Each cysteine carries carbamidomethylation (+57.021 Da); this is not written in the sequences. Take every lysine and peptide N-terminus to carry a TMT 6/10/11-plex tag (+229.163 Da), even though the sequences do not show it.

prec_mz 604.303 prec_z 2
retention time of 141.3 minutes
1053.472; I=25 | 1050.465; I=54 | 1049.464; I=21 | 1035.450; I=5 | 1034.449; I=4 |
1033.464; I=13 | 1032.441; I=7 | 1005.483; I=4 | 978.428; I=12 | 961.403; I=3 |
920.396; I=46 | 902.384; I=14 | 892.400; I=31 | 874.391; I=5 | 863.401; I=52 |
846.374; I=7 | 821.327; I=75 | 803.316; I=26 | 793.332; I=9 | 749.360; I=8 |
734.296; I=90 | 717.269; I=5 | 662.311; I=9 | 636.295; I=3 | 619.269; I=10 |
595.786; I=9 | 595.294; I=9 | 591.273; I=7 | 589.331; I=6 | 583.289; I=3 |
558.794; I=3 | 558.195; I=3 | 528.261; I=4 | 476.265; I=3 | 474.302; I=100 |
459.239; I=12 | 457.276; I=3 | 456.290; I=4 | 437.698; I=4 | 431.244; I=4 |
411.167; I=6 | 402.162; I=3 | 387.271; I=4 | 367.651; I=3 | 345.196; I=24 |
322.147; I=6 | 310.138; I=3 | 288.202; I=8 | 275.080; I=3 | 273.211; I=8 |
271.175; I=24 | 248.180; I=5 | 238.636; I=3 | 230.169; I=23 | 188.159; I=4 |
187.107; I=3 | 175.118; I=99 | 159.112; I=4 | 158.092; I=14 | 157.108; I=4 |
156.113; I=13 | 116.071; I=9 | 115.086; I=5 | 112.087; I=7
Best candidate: DNCDSVIR
Chance of being right: 99%
Not ruled out: none close
PTMs: only the fixed ones
Assigned peaks: y4 (474.302), y1 (175.118), b4 (734.296), b5 (821.327), y7 (863.401), b6 (920.396), a6 (892.400), b5-H2O (803.316), y2-NH3 (271.175), b1 (345.196), tag ion (230.169), y1-NH3 (158.092), b6-H2O (902.384), b2 (459.239), b3 (619.269), precursor-H2O²⁺ (595.294), a5 (793.332), precursor-NH3²⁺ (595.786), y2 (288.202), y6 (749.360), imm. R-NH3 (112.087), a3 (591.273), y7-NH3 (846.374), y5 (589.331), b4-NH3 (717.269), y4-H2O (456.290), y3 (387.271), y1-H2O (157.108), a2 (431.244), int. SV-CO (159.112), y4-NH3 (457.276), int. NC (275.080), int. SV (187.107)

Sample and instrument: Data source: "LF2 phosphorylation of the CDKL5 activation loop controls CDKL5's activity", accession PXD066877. Origin (species): Chlamydomonas reinhardtii. The study asks how the kinase CDKL5 (LF5) is activated by LF2 and how its loss changes cilia in Chlamydomonas. Purified flagella from wild type and lf5 mutant cells, along with CDKL5 mutant and rescued strains, were compared by TMT-labelled proteomics and phosphoproteomics. Each run holds a TMT mix of several strains. Conditions of this sample: method: TMT 6-plex, Q Exactive Plus. Protease for the digest: trypsin. Acquired with HCD fragmentation.